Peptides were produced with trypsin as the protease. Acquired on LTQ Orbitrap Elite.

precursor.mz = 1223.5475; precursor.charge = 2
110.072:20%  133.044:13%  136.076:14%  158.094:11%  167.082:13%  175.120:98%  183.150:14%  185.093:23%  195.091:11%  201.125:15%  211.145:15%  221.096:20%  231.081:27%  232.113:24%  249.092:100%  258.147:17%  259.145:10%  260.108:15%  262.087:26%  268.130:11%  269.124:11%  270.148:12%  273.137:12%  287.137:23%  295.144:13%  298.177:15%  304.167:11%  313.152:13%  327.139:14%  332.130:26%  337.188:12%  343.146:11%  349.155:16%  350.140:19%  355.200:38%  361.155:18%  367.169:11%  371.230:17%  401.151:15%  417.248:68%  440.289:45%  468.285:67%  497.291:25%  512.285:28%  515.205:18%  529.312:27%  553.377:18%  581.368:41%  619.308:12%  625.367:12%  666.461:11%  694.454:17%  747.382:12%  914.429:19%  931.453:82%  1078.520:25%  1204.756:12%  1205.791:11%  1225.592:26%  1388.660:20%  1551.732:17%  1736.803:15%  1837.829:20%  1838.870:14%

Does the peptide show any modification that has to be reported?
Yes, the peptide carries oxidation on M1 and carbamidomethylation on C4.

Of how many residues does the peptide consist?
20 residues in total.

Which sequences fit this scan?
M(+15.99)TTC(+57.02)VTGQYYFFPSQSDLER (prob. 99%)

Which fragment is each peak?
immonium C(cam) = 133.044 | immonium Y = 136.076 | y1-NH3 = 158.094 | y1 = 175.120 | b2-CH4SO = 185.093 | internal VT = 201.125 | a2 = 221.096 | b2-H2O = 231.081 | internal C(+57.02)V-CO = 232.113 | b2 = 249.092 | internal VTG = 258.147 | internal C(+57.02)V = 260.108 | internal TC(+57.02) = 262.087 | y2-NH3 = 287.137 | internal FF = 295.144 | internal PSQ = 313.152 | b3-H2O = 332.130 | internal TC(+57.02)V-H2O = 343.146 | internal GQY = 349.155 | b3 = 350.140 | internal TC(+57.02)V = 361.155 | y3 = 417.248 | y5 = 619.308 | y8-NH3 = 914.429 | y8 = 931.453 | y9 = 1078.520 | y10 = 1225.592 | y11 = 1388.660 | y12 = 1551.732 | y14 = 1736.803

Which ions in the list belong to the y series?
y1, y3, y5, y8, y9, y10, y11, y12 and y14.

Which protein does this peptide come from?
Dye-decolorizing peroxidase YfeX (CSKR_106515, A0A419PJB7, Clonorchis sinensis), residues 471 to 490 (shared; other genes: 1).

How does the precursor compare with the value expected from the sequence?
Compared with the calculated m/z (1223.5381), the error amounts to +7.7 ppm.

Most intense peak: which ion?
The signal at m/z 249.092 is annotated b2: the first 2 residues (MT), charge 1+.